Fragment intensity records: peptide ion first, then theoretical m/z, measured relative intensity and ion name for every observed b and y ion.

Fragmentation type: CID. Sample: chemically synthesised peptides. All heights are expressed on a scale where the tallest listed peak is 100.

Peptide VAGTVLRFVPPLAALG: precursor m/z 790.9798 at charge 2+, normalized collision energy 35
{943.572, 100} "b9"
{638.387, 85} "y7"
{753.464, 63} "b15^2"
{696.922, 42} "b14^2"
{697.436, 25} "b7"
{661.403, 10} "b13^2"
{1250.762, 3} "b12"
{1040.625, 3} "y10"
{625.885, 2} "b12^2"
{1321.799, 2} "b13"
{844.504, 2} "b8"
{541.334, 2} "y6"
{737.456, 1} "y8"
{1392.836, 1} "b14"
{884.524, 1} "y9"
{1153.709, 1} "y11"
{331.198, 1} "y4"
{705.927, 1} "y14^2"
{1252.778, 1} "y12"
{260.160, 1} "y3"
{520.816, 1} "y10^2"
{428.250, 1} "b5"
{329.182, 1} "b4"
{577.358, 1} "y11^2"
{626.892, 1} "y12^2"
{677.416, 1} "y13^2"
{569.343, 1} "b11^2"
{472.290, 1} "b9^2"
{444.282, 1} "y5"
{1137.678, 1} "b11"

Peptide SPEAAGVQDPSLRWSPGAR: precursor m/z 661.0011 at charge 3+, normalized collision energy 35
{563.809, 100} "y10^2"
{763.397, 81} "y14^2"
{798.916, 43} "y15^2"
{834.434, 29} "y16^2"
{685.352, 28} "y12^2"
{855.384, 24} "b9"
{898.956, 17} "y17^2"
{734.886, 15} "y13^2"
{612.299, 12} "b7"
{456.209, 10} "b5"
{621.323, 9} "y11^2"
{385.172, 5} "b4"
{314.135, 4} "b3"
{740.357, 3} "b8"
{654.831, 3} "b13^2"
{513.230, 3} "b6"
{942.527, 2} "y8"
{829.443, 2} "y7"
{400.230, 2} "y4"
{487.262, 1} "y5"
{415.225, 1} "y7^2"
{673.342, 1} "y6"
{1039.469, 1} "b11"
{868.424, 1} "b17^2"
{515.283, 1} "y9^2"
{839.913, 1} "b16^2"
{747.870, 1} "b14^2"
{903.942, 1} "b18^2"
{1126.612, 1} "y10"
{947.482, 1} "y18^2"
{244.135, 1} "y5^2"
{185.092, 1} "b2"
{1152.553, 1} "b12"
{952.437, 1} "b10"
{246.156, 1} "y2"
{1029.559, 1} "y9"
{303.178, 1} "y3"

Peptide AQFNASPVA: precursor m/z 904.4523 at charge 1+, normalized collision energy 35
{619.283, 100} "b6"
{815.405, 54} "b8"
{705.357, 20} "y7"
{532.251, 20} "b5"
{373.208, 15} "y4"
{444.245, 13} "y5"
{461.214, 6} "b4"
{286.176, 5} "y3"
{558.288, 5} "y6"
{716.336, 2} "b7"
{347.171, 1} "b3"
{833.415, 1} "y8"

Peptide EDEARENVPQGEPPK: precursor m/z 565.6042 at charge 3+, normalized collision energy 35
{376.701, 100} "y7^2"
{752.394, 73} "y7"
{943.412, 18} "b8"
{472.209, 16} "b8^2"
{341.218, 11} "y3"
{527.282, 10} "y5"
{655.341, 5} "y6"
{725.868, 5} "y13^2"
{726.323, 5} "b13^2"
{677.797, 4} "b12^2"
{426.235, 3} "y8^2"
{547.777, 3} "y10^2"
{661.347, 3} "y12^2"
{625.828, 2} "y11^2"
{844.343, 2} "b7"
{422.675, 2} "b7^2"
{301.132, 2} "b5^2"
{520.736, 2} "b9^2"
{244.166, 2} "y2"
{245.077, 1} "b2"
{584.765, 1} "b10^2"
{783.381, 1} "y14^2"
{601.258, 1} "b5"
{851.462, 1} "y8"
{328.174, 1} "y6^2"
{483.256, 1} "y9^2"
{774.850, 1} "b14^2"
{730.300, 1} "b6"
{470.261, 1} "y4"
{374.119, 1} "b3"
{365.654, 1} "b6^2"
{235.634, 1} "y4^2"
{965.505, 1} "y9"
{171.113, 1} "y3^2"
{1354.587, 1} "b12"

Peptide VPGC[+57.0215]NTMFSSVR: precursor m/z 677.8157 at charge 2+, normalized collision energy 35
{628.282, 100} "y11^2"
{1158.503, 11} "y10"
{595.320, 7} "y5"
{941.451, 7} "y8"
{726.360, 6} "y6"
{448.251, 5} "y4"
{827.408, 5} "y7"
{1101.482, 2} "y9"
{361.219, 1} "y3"
{760.312, 1} "b7"
{1255.556, 1} "y11"
{551.244, 1} "y9^2"
{1180.513, 1} "b11"
{414.181, 1} "b4"
{414.208, 1} "y7^2"
{907.380, 1} "b8"
{528.224, 1} "b5"
{274.187, 1} "y2"
{579.755, 1} "y10^2"
{1081.444, 1} "b10"
{994.412, 1} "b9"
{254.150, 1} "b3"
{197.128, 1} "b2"
{471.229, 1} "y8^2"

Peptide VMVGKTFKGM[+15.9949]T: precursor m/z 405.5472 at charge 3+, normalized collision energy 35
{492.763, 100} "y9^2"
{558.283, 33} "y10^2"
{231.116, 16} "b2"
{443.229, 10} "y8^2"
{548.288, 5} "b10^2"
{350.670, 1} "y6^2"
{387.206, 1} "b4"
{330.185, 1} "b3"
{474.770, 1} "b9^2"
{515.301, 1} "b5"
{599.286, 1} "y5"
{414.718, 1} "y7^2"
{700.333, 1} "y6"
{452.217, 1} "y4"
{120.066, 1} "y1"
{300.147, 1} "y5^2"
{258.154, 1} "b5^2"
{324.122, 1} "y3"
{382.212, 1} "b7^2"
{267.101, 1} "y2"
{763.417, 1} "b7"
{446.260, 1} "b8^2"
{616.349, 1} "b6"
{984.518, 1} "y9"
{948.534, 1} "b9"
{828.428, 1} "y7"
{885.450, 1} "y8"

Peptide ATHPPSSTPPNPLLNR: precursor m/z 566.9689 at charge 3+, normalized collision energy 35
{460.769, 100} "y8^2"
{779.368, 28} "b8"
{612.383, 15} "y5"
{823.478, 10} "y7"
{544.262, 9} "b11^2"
{438.714, 5} "b9^2"
{306.695, 4} "y5^2"
{920.531, 4} "y8"
{402.246, 4} "y3"
{504.257, 2} "b5"
{390.188, 2} "b8^2"
{726.426, 2} "y6"
{511.293, 2} "y9^2"
{649.330, 2} "b13^2"
{1087.517, 2} "b11"
{515.330, 2} "y4"
{487.241, 2} "b10^2"
{695.378, 2} "y13^2"
{412.243, 2} "y7^2"
{678.321, 1} "b7"
{705.872, 1} "b14^2"
{310.151, 1} "b3"
{592.788, 1} "b12^2"
{289.162, 1} "y2"
{363.716, 1} "y6^2"
{591.289, 1} "b6"
{646.852, 1} "y12^2"
{876.421, 1} "b9"
{814.431, 1} "y15^2"
{175.119, 1} "y1"
{258.169, 1} "y4^2"
{201.627, 1} "y3^2"
{296.148, 1} "b6^2"
{598.325, 1} "y11^2"
{973.474, 1} "b10"
{173.092, 1} "b2"
{204.106, 1} "b4^2"

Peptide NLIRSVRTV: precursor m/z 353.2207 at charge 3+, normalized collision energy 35
{415.764, 100} "y7^2"
{342.214, 64} "b6^2"
{228.134, 13} "b2"
{472.306, 10} "y8^2"
{375.235, 7} "y3"
{359.222, 4} "y6^2"
{281.171, 2} "y5^2"
{341.218, 1} "b3"
{249.163, 1} "b4^2"
{561.336, 1} "y5"
{118.086, 1} "y1"
{292.679, 1} "b5^2"
{474.303, 1} "y4"
{219.134, 1} "y2"
{497.319, 1} "b4"
{188.121, 1} "y3^2"